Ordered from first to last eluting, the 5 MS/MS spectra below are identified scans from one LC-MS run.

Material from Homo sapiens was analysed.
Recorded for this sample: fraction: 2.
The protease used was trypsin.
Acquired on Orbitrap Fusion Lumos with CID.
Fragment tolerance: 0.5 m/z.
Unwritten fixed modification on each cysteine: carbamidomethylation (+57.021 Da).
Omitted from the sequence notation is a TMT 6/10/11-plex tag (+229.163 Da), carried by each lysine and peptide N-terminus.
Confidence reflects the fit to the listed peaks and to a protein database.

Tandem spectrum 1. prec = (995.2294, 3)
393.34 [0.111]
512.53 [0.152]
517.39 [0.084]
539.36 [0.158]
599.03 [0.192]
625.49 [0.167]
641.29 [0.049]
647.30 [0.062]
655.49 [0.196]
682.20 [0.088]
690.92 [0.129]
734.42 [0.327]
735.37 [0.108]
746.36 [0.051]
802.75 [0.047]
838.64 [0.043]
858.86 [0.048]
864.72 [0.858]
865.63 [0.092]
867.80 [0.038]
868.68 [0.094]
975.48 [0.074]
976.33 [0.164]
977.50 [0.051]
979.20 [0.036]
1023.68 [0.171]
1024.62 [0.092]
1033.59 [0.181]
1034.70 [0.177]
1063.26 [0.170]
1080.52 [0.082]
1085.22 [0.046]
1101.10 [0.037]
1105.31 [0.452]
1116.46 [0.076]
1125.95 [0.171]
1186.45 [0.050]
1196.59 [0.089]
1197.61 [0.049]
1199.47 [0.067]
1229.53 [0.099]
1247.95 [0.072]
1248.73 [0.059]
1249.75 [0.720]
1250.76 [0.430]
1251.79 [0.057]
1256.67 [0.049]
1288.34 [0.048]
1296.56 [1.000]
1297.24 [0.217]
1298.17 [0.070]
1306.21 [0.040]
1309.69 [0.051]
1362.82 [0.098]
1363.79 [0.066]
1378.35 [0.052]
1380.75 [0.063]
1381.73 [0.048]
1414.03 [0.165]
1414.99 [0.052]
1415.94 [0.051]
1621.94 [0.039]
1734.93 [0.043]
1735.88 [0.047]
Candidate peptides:
1. YPPFPSDYLALQLPEPSPLRPK - almost certain, 99%
Formula: C137[13C]8H221N29[15N]2O36
Calculated monoisotopic mass: 2982.6625 Da
Residues whose order the peaks leave open: P5-D7, L11-Q12, P14-E15, P16-R20, P21-K22
Annotation:
393.34 [0.111] b1
512.53 [0.152] y7++
517.39 [0.084] b7++
539.36 [0.158] n/a
599.03 [0.192] b8++
625.49 [0.167] y9++
641.29 [0.049] n/a
647.30 [0.062] n/a
655.49 [0.196] b9++
682.20 [0.088] y10++
690.92 [0.129] b10++
734.42 [0.327] b4
735.37 [0.108] b4 iso1
746.36 [0.051] n/a
802.75 [0.047] n/a
838.64 [0.043] n/a
858.86 [0.048] n/a
864.72 [0.858] y21+++
865.63 [0.092] n/a
867.80 [0.038] n/a
868.68 [0.094] n/a
975.48 [0.074] n/a
976.33 [0.164] y15++
977.50 [0.051] n/a
979.20 [0.036] n/a
1023.68 [0.171] y7
1024.62 [0.092] y7 iso1
1033.59 [0.181] b7 or y16++
1034.70 [0.177] n/a
1063.26 [0.170] n/a
1080.52 [0.082] n/a
1085.22 [0.046] n/a
1101.10 [0.037] n/a
1105.31 [0.452] n/a
1116.46 [0.076] n/a
1125.95 [0.171] y18++
1186.45 [0.050] n/a
1196.59 [0.089] b8
1197.61 [0.049] b8 iso1
1199.47 [0.067] y19++
1229.53 [0.099] n/a
1247.95 [0.072] n/a
1248.73 [0.059] n/a
1249.75 [0.720] y9
1250.76 [0.430] y9 iso1
1251.79 [0.057] n/a
1256.67 [0.049] b20++
1288.34 [0.048] n/a
1296.56 [1.000] y21++
1297.24 [0.217] n/a
1298.17 [0.070] n/a
1306.21 [0.040] n/a
1309.69 [0.051] b9
1362.82 [0.098] y10
1363.79 [0.066] y10 iso1
1378.35 [0.052] n/a
1380.75 [0.063] b10
1381.73 [0.048] b10 iso1
1414.03 [0.165] n/a
1414.99 [0.052] n/a
1415.94 [0.051] n/a
1621.94 [0.039] b12
1734.93 [0.043] b13
1735.88 [0.047] b13 iso1

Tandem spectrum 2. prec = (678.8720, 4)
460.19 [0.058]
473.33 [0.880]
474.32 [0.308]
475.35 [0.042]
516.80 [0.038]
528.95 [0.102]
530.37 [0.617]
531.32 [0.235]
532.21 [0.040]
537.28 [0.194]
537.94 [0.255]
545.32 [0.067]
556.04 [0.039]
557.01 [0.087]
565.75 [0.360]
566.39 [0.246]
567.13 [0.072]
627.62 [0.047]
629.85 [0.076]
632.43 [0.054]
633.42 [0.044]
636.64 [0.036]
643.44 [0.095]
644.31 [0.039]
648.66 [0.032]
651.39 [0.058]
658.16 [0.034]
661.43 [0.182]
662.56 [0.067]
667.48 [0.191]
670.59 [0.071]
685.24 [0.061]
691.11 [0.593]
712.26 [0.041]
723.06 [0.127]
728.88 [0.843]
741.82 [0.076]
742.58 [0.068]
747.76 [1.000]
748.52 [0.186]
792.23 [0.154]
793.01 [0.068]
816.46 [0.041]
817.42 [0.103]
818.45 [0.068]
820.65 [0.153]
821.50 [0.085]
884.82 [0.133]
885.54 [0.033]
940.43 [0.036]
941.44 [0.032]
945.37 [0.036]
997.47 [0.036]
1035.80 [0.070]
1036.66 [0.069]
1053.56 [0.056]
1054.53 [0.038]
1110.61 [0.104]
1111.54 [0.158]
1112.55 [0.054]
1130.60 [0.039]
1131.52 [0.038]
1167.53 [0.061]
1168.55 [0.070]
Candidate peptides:
1. MALSGQQQGPPVAEMMLALGPK - highly likely, 90%
Formula: C113[13C]8H204N28[15N]2O33S3
Calculated monoisotopic mass: 2711.4578 Da
Residues whose order the peaks leave open: M1-S4, G5-Q6, P10-A13, E14-A18, P21-K22
Annotation:
460.19 [0.058] n/a
473.33 [0.880] y2
474.32 [0.308] y2 iso1
475.35 [0.042] n/a
516.80 [0.038] n/a
528.95 [0.102] n/a
530.37 [0.617] y3
531.32 [0.235] y3 iso1
532.21 [0.040] n/a
537.28 [0.194] b8++
537.94 [0.255] n/a
545.32 [0.067] n/a
556.04 [0.039] n/a
557.01 [0.087] n/a
565.75 [0.360] n/a
566.39 [0.246] n/a
567.13 [0.072] n/a
627.62 [0.047] n/a
629.85 [0.076] n/a
632.43 [0.054] b4
633.42 [0.044] n/a
636.64 [0.036] n/a
643.44 [0.095] y4
644.31 [0.039] y4 iso1
648.66 [0.032] n/a
651.39 [0.058] n/a
658.16 [0.034] n/a
661.43 [0.182] a5
662.56 [0.067] n/a
667.48 [0.191] n/a
670.59 [0.071] n/a
685.24 [0.061] n/a
691.11 [0.593] n/a
712.26 [0.041] n/a
723.06 [0.127] n/a
728.88 [0.843] n/a
741.82 [0.076] n/a
742.58 [0.068] n/a
747.76 [1.000] b13++
748.52 [0.186] n/a
792.23 [0.154] y13++
793.01 [0.068] n/a
816.46 [0.041] n/a
817.42 [0.103] b6
818.45 [0.068] b6 iso1
820.65 [0.153] y14++
821.50 [0.085] n/a
884.82 [0.133] y15++
885.54 [0.033] n/a
940.43 [0.036] n/a
941.44 [0.032] n/a
945.37 [0.036] b7
997.47 [0.036] n/a
1035.80 [0.070] n/a
1036.66 [0.069] n/a
1053.56 [0.056] n/a
1054.53 [0.038] n/a
1110.61 [0.104] n/a
1111.54 [0.158] b20-H2O++
1112.55 [0.054] n/a
1130.60 [0.039] b9
1131.52 [0.038] n/a
1167.53 [0.061] n/a
1168.55 [0.070] n/a

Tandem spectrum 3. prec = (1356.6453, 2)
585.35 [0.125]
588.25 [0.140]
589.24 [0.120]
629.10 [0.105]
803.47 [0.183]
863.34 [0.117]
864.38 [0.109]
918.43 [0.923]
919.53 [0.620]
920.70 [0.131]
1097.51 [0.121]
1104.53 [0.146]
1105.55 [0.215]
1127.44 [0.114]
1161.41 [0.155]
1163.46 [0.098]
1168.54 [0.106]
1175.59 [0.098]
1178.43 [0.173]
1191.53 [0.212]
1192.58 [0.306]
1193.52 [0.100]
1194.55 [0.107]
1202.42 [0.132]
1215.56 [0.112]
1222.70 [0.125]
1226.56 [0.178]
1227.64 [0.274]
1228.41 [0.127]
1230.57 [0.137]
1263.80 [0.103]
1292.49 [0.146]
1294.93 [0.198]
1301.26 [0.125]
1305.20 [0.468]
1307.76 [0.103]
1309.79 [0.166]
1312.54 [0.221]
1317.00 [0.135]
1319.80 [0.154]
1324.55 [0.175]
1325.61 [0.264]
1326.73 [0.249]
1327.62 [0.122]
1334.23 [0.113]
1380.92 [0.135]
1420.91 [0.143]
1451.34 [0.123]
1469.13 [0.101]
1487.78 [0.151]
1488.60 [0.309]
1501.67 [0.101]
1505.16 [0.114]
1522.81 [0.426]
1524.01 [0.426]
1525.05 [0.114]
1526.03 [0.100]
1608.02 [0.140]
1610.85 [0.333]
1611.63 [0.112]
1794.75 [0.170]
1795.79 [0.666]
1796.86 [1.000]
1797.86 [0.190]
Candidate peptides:
1. EPEAFDWSPVVTYVCDLEGNR - highly likely, 90%
Formula: C118[13C]4H179N28[15N]O39S
Calculated monoisotopic mass: 2711.2740 Da
Residues whose order the peaks leave open: E1-E3, A4-F5, P9-V10, T12-V14, C15-D16, L17-R21
Annotation:
585.35 [0.125] b3
588.25 [0.140] y5
589.24 [0.120] n/a
629.10 [0.105] n/a
803.47 [0.183] b5
863.34 [0.117] y7
864.38 [0.109] n/a
918.43 [0.923] b6
919.53 [0.620] b6 iso1
920.70 [0.131] n/a
1097.51 [0.121] n/a
1104.53 [0.146] b7
1105.55 [0.215] n/a
1127.44 [0.114] n/a
1161.41 [0.155] n/a
1163.46 [0.098] a8
1168.54 [0.106] n/a
1175.59 [0.098] n/a
1178.43 [0.173] n/a
1191.53 [0.212] b8
1192.58 [0.306] n/a
1193.52 [0.100] n/a
1194.55 [0.107] n/a
1202.42 [0.132] n/a
1215.56 [0.112] n/a
1222.70 [0.125] n/a
1226.56 [0.178] y10
1227.64 [0.274] n/a
1228.41 [0.127] n/a
1230.57 [0.137] n/a
1263.80 [0.103] n/a
1292.49 [0.146] n/a
1294.93 [0.198] n/a
1301.26 [0.125] n/a
1305.20 [0.468] n/a
1307.76 [0.103] n/a
1309.79 [0.166] n/a
1312.54 [0.221] n/a
1317.00 [0.135] n/a
1319.80 [0.154] n/a
1324.55 [0.175] n/a
1325.61 [0.264] y11
1326.73 [0.249] y11 iso1
1327.62 [0.122] n/a
1334.23 [0.113] n/a
1380.92 [0.135] n/a
1420.91 [0.143] n/a
1451.34 [0.123] n/a
1469.13 [0.101] n/a
1487.78 [0.151] n/a
1488.60 [0.309] n/a
1501.67 [0.101] n/a
1505.16 [0.114] n/a
1522.81 [0.426] n/a
1524.01 [0.426] n/a
1525.05 [0.114] n/a
1526.03 [0.100] n/a
1608.02 [0.140] n/a
1610.85 [0.333] n/a
1611.63 [0.112] n/a
1794.75 [0.170] y15
1795.79 [0.666] n/a
1796.86 [1.000] n/a
1797.86 [0.190] n/a

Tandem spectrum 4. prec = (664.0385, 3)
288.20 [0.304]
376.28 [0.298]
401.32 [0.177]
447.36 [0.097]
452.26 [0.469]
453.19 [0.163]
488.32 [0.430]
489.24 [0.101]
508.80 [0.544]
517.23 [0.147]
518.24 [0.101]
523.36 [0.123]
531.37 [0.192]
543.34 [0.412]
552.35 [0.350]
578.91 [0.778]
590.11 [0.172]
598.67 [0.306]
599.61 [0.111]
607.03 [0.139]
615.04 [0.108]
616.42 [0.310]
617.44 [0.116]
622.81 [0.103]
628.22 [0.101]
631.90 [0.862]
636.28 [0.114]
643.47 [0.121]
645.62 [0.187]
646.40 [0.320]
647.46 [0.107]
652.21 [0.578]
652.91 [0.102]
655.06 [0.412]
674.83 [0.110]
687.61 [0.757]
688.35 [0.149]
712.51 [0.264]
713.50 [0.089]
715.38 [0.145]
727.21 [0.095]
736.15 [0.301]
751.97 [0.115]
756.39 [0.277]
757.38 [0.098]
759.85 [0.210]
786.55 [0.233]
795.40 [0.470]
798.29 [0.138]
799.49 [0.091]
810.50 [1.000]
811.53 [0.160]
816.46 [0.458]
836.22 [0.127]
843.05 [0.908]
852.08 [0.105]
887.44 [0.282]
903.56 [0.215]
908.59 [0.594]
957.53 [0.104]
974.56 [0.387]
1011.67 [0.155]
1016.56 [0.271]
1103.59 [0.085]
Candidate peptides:
1. LGMPQFLSAEAQSLLR - almost certain, 99%
Formula: C86[13C]4H149N22[15N]O25S
Calculated monoisotopic mass: 1989.0920 Da
Residues whose order the peaks leave open: L1-M3, P4-Q5
Annotation:
288.20 [0.304] y2
376.28 [0.298] n/a
401.32 [0.177] y3
447.36 [0.097] n/a
452.26 [0.469] n/a
453.19 [0.163] n/a
488.32 [0.430] y4
489.24 [0.101] y4 iso1
508.80 [0.544] n/a
517.23 [0.147] n/a
518.24 [0.101] n/a
523.36 [0.123] n/a
531.37 [0.192] b3
543.34 [0.412] b8-H2O++
552.35 [0.350] b8++
578.91 [0.778] b9-H2O++
590.11 [0.172] n/a
598.67 [0.306] n/a
599.61 [0.111] n/a
607.03 [0.139] n/a
615.04 [0.108] n/a
616.42 [0.310] y5
617.44 [0.116] y5 iso1
622.81 [0.103] n/a
628.22 [0.101] n/a
631.90 [0.862] n/a
636.28 [0.114] n/a
643.47 [0.121] b10-H2O++
645.62 [0.187] n/a
646.40 [0.320] n/a
647.46 [0.107] n/a
652.21 [0.578] b10++
652.91 [0.102] n/a
655.06 [0.412] n/a
674.83 [0.110] n/a
687.61 [0.757] n/a
688.35 [0.149] b11++
712.51 [0.264] n/a
713.50 [0.089] n/a
715.38 [0.145] n/a
727.21 [0.095] n/a
736.15 [0.301] n/a
751.97 [0.115] b12++
756.39 [0.277] b5
757.38 [0.098] b5 iso1
759.85 [0.210] n/a
786.55 [0.233] b13-H2O++
795.40 [0.470] b13++
798.29 [0.138] n/a
799.49 [0.091] n/a
810.50 [1.000] n/a
811.53 [0.160] n/a
816.46 [0.458] y7
836.22 [0.127] n/a
843.05 [0.908] b14-H2O++
852.08 [0.105] b14++
887.44 [0.282] y8
903.56 [0.215] b6
908.59 [0.594] b15++
957.53 [0.104] y9-NH3
974.56 [0.387] y9
1011.67 [0.155] n/a
1016.56 [0.271] b7
1103.59 [0.085] b8

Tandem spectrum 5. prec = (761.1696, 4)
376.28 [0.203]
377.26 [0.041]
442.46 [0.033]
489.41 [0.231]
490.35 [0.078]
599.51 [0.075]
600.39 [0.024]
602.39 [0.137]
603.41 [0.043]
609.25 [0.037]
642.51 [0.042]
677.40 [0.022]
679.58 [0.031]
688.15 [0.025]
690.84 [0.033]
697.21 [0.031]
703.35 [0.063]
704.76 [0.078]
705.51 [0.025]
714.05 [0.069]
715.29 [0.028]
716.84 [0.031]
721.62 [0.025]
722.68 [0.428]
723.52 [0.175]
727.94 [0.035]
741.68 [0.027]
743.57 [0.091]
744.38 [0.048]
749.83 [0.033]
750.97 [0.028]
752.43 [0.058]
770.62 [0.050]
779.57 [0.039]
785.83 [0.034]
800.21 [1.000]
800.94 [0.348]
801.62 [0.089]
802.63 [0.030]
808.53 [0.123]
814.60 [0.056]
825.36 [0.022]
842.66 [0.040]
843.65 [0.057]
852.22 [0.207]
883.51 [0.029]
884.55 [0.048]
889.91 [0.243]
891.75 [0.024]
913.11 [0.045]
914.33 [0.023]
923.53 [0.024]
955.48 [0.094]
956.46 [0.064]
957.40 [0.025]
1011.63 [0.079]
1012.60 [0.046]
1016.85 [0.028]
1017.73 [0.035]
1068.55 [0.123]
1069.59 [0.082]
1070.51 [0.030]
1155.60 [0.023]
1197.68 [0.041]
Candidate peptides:
1. VLEQALQWCQLPEPCSASLLLK - almost certain, 99%
Formula: C131[13C]8H227N31[15N]2O38S2
Calculated monoisotopic mass: 3040.6495 Da
Residues whose order the peaks leave open: V1-L6, C9-Q10, P12-L19
Annotation:
376.28 [0.203] y1
377.26 [0.041] y1 iso1
442.46 [0.033] n/a
489.41 [0.231] y2
490.35 [0.078] y2 iso1
599.51 [0.075] n/a
600.39 [0.024] n/a
602.39 [0.137] y3
603.41 [0.043] y3 iso1
609.25 [0.037] n/a
642.51 [0.042] n/a
677.40 [0.022] n/a
679.58 [0.031] n/a
688.15 [0.025] n/a
690.84 [0.033] n/a
697.21 [0.031] n/a
703.35 [0.063] n/a
704.76 [0.078] n/a
705.51 [0.025] n/a
714.05 [0.069] n/a
715.29 [0.028] n/a
716.84 [0.031] n/a
721.62 [0.025] n/a
722.68 [0.428] y11++
723.52 [0.175] n/a
727.94 [0.035] n/a
741.68 [0.027] n/a
743.57 [0.091] b10++
744.38 [0.048] n/a
749.83 [0.033] n/a
750.97 [0.028] n/a
752.43 [0.058] b5-H2O
770.62 [0.050] n/a
779.57 [0.039] n/a
785.83 [0.034] n/a
800.21 [1.000] b11++
800.94 [0.348] n/a
801.62 [0.089] n/a
802.63 [0.030] n/a
808.53 [0.123] n/a
814.60 [0.056] n/a
825.36 [0.022] n/a
842.66 [0.040] n/a
843.65 [0.057] n/a
852.22 [0.207] n/a
883.51 [0.029] b6
884.55 [0.048] n/a
889.91 [0.243] n/a
891.75 [0.024] n/a
913.11 [0.045] n/a
914.33 [0.023] n/a
923.53 [0.024] n/a
955.48 [0.094] n/a
956.46 [0.064] n/a
957.40 [0.025] n/a
1011.63 [0.079] b7
1012.60 [0.046] b7 iso1
1016.85 [0.028] n/a
1017.73 [0.035] n/a
1068.55 [0.123] n/a
1069.59 [0.082] n/a
1070.51 [0.030] n/a
1155.60 [0.023] n/a
1197.68 [0.041] b8